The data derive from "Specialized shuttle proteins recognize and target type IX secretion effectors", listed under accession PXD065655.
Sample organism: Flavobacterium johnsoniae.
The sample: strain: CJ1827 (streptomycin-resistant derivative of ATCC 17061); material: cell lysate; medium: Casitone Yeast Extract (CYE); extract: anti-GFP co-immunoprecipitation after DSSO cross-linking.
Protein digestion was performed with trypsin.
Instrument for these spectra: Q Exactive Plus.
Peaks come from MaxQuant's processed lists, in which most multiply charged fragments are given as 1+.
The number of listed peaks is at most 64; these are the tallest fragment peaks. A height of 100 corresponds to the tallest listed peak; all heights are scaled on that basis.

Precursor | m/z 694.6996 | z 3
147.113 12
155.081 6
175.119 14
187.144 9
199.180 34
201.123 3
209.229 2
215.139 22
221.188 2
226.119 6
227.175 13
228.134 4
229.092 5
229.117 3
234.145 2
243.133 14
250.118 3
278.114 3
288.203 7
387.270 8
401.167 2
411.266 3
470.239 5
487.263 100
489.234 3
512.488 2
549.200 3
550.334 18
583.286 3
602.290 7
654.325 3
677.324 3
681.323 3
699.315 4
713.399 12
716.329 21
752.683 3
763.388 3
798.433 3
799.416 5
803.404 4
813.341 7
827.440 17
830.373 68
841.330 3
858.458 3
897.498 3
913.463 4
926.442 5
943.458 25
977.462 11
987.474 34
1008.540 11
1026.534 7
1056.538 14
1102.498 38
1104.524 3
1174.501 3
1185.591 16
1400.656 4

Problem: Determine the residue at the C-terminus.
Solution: The residue is arginine (R).

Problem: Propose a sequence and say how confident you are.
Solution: IITTGPQSVELINNDPNTR
Reliability: 0.99
Other possibilities: none

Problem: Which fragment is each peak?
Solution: y4 487.26, y7 830.37, a2 199.18, y8 943.46, int. IT 215.14, y6 716.33, y10 1185.59, int. EL 243.13, y9 1056.54, y1 175.12, b2 227.18, b10-H2O 1008.54, int. IT-CO 187.14, y7-NH3 813.34, b10 1026.53, y5 602.29, int. PQ 226.12, int. GP 155.08, y4-NH3 470.24, int. NN 229.09, y8-NH3 926.44, y6-NH3 699.32, int. IN 228.13, b8 798.43, int. VE-CO 201.12, int. VE 229.12, b4-H2O 411.27, b9 897.50

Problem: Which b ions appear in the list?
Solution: b2, b8, b9 and b10.

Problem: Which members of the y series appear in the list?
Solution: y1, y4, y5, y6, y7, y8, y9 and y10.

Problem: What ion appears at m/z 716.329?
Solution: m/z 716.329 corresponds to y6, i.e. the last 6 residues (NDPNTR), charge 1+.

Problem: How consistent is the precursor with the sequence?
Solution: The calculated m/z comes out at 694.6990, for an error of +0.8 ppm.